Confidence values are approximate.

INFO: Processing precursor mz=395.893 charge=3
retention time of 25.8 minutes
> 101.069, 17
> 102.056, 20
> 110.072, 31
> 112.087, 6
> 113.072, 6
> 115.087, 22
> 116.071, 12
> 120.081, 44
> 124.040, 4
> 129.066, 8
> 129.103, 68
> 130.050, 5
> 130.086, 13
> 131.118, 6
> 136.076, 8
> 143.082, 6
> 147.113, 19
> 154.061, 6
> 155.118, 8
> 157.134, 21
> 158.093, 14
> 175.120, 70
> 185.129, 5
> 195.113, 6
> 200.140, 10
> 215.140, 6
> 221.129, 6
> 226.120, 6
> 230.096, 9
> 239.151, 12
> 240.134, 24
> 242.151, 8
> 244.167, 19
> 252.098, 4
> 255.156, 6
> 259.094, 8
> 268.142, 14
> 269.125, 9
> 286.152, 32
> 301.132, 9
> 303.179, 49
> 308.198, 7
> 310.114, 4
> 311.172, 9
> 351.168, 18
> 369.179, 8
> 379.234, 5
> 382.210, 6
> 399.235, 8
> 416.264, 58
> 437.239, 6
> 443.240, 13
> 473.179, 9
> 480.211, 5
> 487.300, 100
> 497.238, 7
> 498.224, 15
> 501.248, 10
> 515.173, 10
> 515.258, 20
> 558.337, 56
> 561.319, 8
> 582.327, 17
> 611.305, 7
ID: QKEELAALQR, 99%
Mods: none
Elemental formula: C50H88N16O17
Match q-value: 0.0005
Source protein: Oligopeptide transport system permease protein OppC (HMPREF9195_01268, A0AA87NR58)
Residues: 122-131
Precursor neutral mass: 1184.657 Da
Peak assignments:
> 101.069, 17 = a(1)+
> 102.056, 20 = E immonium
> 110.072, 31 = unassigned
> 112.087, 6 = R-NH3 immonium
> 113.072, 6 = unassigned
> 115.087, 22 = AA-CO internal
> 116.071, 12 = unassigned
> 120.081, 44 = unassigned
> 124.040, 4 = unassigned
> 129.066, 8 = unassigned
> 129.103, 68 = unassigned
> 130.050, 5 = unassigned
> 130.086, 13 = unassigned
> 131.118, 6 = unassigned
> 136.076, 8 = unassigned
> 143.082, 6 = AA internal
> 147.113, 19 = unassigned
> 154.061, 6 = unassigned
> 155.118, 8 = unassigned
> 157.134, 21 = LA-CO internal
> 158.093, 14 = y(1)-NH3+
> 175.120, 70 = y(1)+
> 185.129, 5 = LA internal
> 195.113, 6 = unassigned
> 200.140, 10 = unassigned
> 215.140, 6 = unassigned
> 221.129, 6 = unassigned
> 226.120, 6 = unassigned
> 230.096, 9 = unassigned
> 239.151, 12 = b(2)-H2O+
> 240.134, 24 = b(2)-NH3+
> 242.151, 8 = LQ internal
> 244.167, 19 = unassigned
> 252.098, 4 = unassigned
> 255.156, 6 = unassigned
> 259.094, 8 = EE internal
> 268.142, 14 = unassigned
> 269.125, 9 = unassigned
> 286.152, 32 = y(2)-NH3+
> 301.132, 9 = unassigned
> 303.179, 49 = y(2)+
> 308.198, 7 = unassigned
> 310.114, 4 = unassigned
> 311.172, 9 = unassigned
> 351.168, 18 = unassigned
> 369.179, 8 = b(3)-NH3+
> 379.234, 5 = unassigned
> 382.210, 6 = unassigned
> 399.235, 8 = y(3)-NH3+
> 416.264, 58 = y(3)+
> 437.239, 6 = unassigned
> 443.240, 13 = unassigned
> 473.179, 9 = unassigned
> 480.211, 5 = unassigned
> 487.300, 100 = y(4)+
> 497.238, 7 = b(4)-H2O+
> 498.224, 15 = b(4)-NH3+
> 501.248, 10 = unassigned
> 515.173, 10 = unassigned
> 515.258, 20 = unassigned
> 558.337, 56 = y(5)+
> 561.319, 8 = unassigned
> 582.327, 17 = unassigned
> 611.305, 7 = b(5)-NH3+

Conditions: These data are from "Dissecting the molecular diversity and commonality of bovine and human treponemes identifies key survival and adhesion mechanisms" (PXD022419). Conditions of this sample: material: cell pellet. The enzyme used for digestion was trypsin. What were the spectra measured on? Q Exactive.